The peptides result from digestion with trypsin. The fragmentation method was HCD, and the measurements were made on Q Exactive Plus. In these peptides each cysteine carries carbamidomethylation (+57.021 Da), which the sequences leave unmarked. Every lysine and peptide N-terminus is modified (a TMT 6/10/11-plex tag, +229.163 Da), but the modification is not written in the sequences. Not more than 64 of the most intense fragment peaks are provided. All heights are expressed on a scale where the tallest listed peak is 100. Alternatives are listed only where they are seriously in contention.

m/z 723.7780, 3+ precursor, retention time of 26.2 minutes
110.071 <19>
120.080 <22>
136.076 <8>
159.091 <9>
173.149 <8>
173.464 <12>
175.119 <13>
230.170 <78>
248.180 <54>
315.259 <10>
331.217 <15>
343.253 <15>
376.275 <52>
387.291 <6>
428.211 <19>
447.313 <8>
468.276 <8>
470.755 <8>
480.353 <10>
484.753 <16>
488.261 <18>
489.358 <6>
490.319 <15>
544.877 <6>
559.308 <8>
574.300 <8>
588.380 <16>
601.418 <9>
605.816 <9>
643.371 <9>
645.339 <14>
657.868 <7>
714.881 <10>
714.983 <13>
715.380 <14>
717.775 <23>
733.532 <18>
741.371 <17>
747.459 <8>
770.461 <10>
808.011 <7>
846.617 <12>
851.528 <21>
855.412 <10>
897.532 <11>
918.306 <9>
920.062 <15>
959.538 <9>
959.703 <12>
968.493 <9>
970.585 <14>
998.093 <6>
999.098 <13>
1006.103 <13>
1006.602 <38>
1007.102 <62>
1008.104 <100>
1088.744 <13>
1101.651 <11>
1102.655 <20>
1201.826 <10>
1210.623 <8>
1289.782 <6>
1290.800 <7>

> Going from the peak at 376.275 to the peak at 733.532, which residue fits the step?
Delta = 357.257; match: lysine (K) with a TMT 6/10/11-plex tag (residue mass 357.258).

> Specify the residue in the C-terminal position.
K, lysine.

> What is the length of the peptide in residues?
Length: 13 residues.

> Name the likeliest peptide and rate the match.
THSADNILELIKK
Est. probability: 99%

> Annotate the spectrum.
mz,ion
110.071,immonium H
230.170,tag ion
331.217,b1
376.275,y1
428.211,b6++
468.276,b2
480.353,y4++
484.753,b7++
544.877,y5++
601.418,y6++
605.816,b9++
714.983,y8++
717.775,parent-H2O+++
733.532,y2
741.371,b5
808.011,y10++
846.617,y3
851.528,y11++
855.412,b6
897.532,b12++
920.062,y12++
959.703,y4
968.493,b7
1088.744,y5
1201.826,y6
1210.623,b9

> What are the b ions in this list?
b1, b2, b5, b6, b7, b9 and b12.

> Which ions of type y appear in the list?
y1, y2, y3, y4, y5, y6, y8, y10, y11 and y12.

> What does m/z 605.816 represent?
The identity of the m/z 605.816 peak is b9++: the first 9 residues (THSADNILE), charge 2+.

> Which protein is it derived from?
Metallo-beta-lactamase domain-containing protein (CTHT_0049470, G0SBA0, Chaetomium thermophilum), residues 146 to 158.